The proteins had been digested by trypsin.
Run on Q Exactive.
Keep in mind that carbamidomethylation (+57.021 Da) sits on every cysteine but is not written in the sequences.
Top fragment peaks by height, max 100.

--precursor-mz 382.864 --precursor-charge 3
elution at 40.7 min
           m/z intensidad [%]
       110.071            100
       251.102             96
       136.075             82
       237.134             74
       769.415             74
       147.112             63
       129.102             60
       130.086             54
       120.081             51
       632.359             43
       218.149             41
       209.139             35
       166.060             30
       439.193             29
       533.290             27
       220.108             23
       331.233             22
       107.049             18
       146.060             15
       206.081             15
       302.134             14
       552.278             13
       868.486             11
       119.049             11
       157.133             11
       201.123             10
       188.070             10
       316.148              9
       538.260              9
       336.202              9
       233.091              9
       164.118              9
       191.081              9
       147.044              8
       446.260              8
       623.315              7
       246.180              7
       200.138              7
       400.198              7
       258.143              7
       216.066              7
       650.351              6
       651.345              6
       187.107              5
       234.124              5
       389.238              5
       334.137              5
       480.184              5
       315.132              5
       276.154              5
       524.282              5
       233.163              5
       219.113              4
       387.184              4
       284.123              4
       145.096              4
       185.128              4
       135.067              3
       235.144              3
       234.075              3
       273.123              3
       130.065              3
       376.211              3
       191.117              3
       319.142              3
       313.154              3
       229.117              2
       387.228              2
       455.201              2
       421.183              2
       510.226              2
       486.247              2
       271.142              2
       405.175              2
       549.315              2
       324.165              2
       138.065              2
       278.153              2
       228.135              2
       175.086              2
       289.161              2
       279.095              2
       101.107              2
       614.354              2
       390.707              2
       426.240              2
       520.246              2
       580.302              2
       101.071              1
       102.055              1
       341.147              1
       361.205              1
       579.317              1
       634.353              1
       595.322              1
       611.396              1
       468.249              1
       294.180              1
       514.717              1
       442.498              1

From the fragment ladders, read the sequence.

The neutral mass of the precursor (m/z 382.864, 3+) is 1145.570 Da.

Series: y; read from: C-terminus; start: water plus a proton (19.018):
y1 147.112: +128.094 = K
y2 218.149: +71.037 = A
y3 331.233: +113.084 = L/I
y4 446.260: +115.027 = D
y5 533.290: +87.030 = S
y6 632.359: +99.069 = V
y7 769.415: +137.056 = H
y8 868.486: +99.071 = V
Remainder from the last y ion to MH+: 278.09 = a gap that could be D + Y, or F + M, or M + M(+15.99)

These singly charged ions give only part of the sequence: (278.09 Da)VHVSDLAK. I and L are not distinguished.

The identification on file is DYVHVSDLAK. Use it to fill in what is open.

DY accounts for the 278.09 gap (calc. 278.090).
Peptide mass: 1145.572 Da (calculated).

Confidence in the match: 99%
Assignments:
imm. H 110.071
a_2 251.102
imm. Y 136.075
VH internal 237.134
y_7 769.415
y_1 147.112
y_1-H2O 129.102
y_1-NH3 130.086
y_6 632.359
y_2 218.149
VH-CO internal 209.139
HVSD internal 439.193
y_5 533.290
y_3 331.233
VSD internal 302.134
y_8 868.486
LA-CO internal 157.133
y_2-NH3 201.123
SDL internal 316.148
VHV internal 336.202
y_4 446.260
y_2-H2O 200.138
YVH internal 400.198
y_5-H2O++ 258.143
VS internal 187.107
SDLA internal 387.184
VSD-H2O internal 284.123
LA internal 185.128
y_7-H2O++ 376.211
DL internal 229.117
HVS internal 324.165
b_2 279.095
imm. K 101.107
y_6-H2O 614.354